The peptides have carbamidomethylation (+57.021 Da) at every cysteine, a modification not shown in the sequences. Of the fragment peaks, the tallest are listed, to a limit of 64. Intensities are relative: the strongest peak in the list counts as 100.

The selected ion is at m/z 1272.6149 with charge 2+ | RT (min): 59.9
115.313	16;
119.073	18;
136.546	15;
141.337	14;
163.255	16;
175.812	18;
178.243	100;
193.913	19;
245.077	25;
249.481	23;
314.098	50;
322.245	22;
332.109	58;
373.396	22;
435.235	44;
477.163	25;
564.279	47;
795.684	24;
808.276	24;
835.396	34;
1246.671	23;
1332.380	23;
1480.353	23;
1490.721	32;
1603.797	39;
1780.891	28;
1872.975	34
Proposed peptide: DESYIGVLIDDLTM[+15.9949]KGVDEPYR - 90%
PTMs: oxidation on M14; Theoretical neutral mass: 2543.2101 Da; Mass error: +2.0 ppm; Intensity explained: 51%; Cleavages seen: 6 of 21; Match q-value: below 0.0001; Source protein: tRNA uridine 5-carboxymethylaminomethyl modification enzyme MnmG (mnmG, A0AAD1BII5); Position in protein: 405-426; Species: Prevotella intermedia
Interpreted peaks:
245.08,b(2)
314.10,b(3)-H2O
332.11,b(3)
435.24,y(3)
477.16,b(4)-H2O
564.28,y(4)
835.40,y(7)
1490.72,y(13)-CH4SO
1603.80,y(14)-CH4SO
1780.89,y(15)
1872.98,y(17)-CH4SO

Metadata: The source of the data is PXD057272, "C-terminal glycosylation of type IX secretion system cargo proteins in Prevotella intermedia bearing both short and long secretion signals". The analysed material came from Prevotella intermedia ATCC 25611 = DSM 20706. Sample conditions: strain: ATCC 25611; medium: brain-heart infusion and tryptic soy broth with hemin, vitamin K and cysteine; time: 24 h growth. Proteins were proteolysed with trypsin. Source instrument: Orbitrap Fusion Lumos.